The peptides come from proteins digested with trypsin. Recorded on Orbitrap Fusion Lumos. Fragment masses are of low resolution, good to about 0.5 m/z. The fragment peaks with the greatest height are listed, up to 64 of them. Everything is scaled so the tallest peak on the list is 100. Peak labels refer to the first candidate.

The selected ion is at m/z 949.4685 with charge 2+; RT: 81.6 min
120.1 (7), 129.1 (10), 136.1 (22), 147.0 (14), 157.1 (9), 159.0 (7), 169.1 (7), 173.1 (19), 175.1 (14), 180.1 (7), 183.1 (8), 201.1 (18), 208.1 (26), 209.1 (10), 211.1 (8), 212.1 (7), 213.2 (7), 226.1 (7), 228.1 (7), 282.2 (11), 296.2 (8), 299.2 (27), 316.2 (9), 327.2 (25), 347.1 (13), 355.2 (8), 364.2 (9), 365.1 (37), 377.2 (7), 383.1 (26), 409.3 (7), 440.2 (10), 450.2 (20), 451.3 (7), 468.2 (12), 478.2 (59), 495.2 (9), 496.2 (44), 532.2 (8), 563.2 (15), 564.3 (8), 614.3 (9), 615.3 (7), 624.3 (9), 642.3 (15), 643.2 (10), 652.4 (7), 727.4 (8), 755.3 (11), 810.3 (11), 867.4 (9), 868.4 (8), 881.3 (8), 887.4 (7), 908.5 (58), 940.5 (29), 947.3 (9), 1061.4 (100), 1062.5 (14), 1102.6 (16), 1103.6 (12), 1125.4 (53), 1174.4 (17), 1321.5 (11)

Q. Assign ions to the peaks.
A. 175.1 y1+ +R, 409.3 y3+ +FS, 496.2 y4+ +S, 624.3 y5+ +Q, 810.3 y6+ +W, 881.3 y7+ +A, 1125.4 y9+ +PM[+15.9949], 563.2 y9++, 226.1 b2+ +QP, 157.1 y1-H2O+, 478.2 y4-H2O+, 208.1 b2-H2O+, 296.2 b3-NH3+, 383.1 b4-NH3+, 495.2 b5-H2O+, 642.3 b6-H2O+, 755.3 b7-H2O+, 940.5 prec-H2O++, 120.1 immonium F, 159.0 immonium W

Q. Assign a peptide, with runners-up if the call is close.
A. QPSSLFIPM[+15.9949]AWQSFSR
Probability correct: 99%

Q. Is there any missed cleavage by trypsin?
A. No, none.

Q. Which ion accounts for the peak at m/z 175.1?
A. At m/z 175.1 the ion is y1+, which denotes the last residue (R), charge 1+.